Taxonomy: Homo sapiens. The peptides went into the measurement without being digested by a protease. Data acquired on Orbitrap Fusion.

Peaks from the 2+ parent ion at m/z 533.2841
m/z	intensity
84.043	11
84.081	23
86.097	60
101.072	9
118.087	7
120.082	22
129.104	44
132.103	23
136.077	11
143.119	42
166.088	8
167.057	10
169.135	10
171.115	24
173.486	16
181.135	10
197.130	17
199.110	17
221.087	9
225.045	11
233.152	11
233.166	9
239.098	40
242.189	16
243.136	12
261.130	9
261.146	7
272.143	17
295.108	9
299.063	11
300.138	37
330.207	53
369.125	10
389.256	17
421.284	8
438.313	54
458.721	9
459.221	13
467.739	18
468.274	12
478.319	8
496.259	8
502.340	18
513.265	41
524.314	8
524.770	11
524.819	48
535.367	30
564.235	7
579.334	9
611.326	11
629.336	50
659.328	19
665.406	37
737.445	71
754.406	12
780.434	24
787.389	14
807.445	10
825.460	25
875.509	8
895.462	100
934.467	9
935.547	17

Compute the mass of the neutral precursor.
The m/z less the proton mass (1.00728), all multiplied by 2, is 1064.554 Da.

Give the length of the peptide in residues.
It contains 9 residues.

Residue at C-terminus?
That is leucine or isoleucine (L/I).

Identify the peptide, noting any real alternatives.
GLDDYLTRL
ID confidence: near certain, 99%

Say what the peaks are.
132.103 → y1
389.256 → y3
502.340 → y4
665.406 → y5
780.434 → y6
895.462 → y7
171.115 → b2
564.235 → b5
934.467 → b8
467.739 → b8²⁺
496.259 → y8-NH3²⁺
143.119 → a2
524.770 → parent-NH3²⁺
86.097 → immonium L/I
136.077 → immonium Y

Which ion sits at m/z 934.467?
The m/z 934.467 peak is b8, meaning the first 8 residues (GLDDYLTR), charge 1+.

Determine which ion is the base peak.
m/z 895.462, ion y7, the last 7 residues (DDYLTRL), charge 1+.

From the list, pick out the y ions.
y1, y3, y4, y5, y6 and y7.

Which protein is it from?
Centrosomal protein of 120 kDa (CEP120, Q8N960), residues 940 to 948.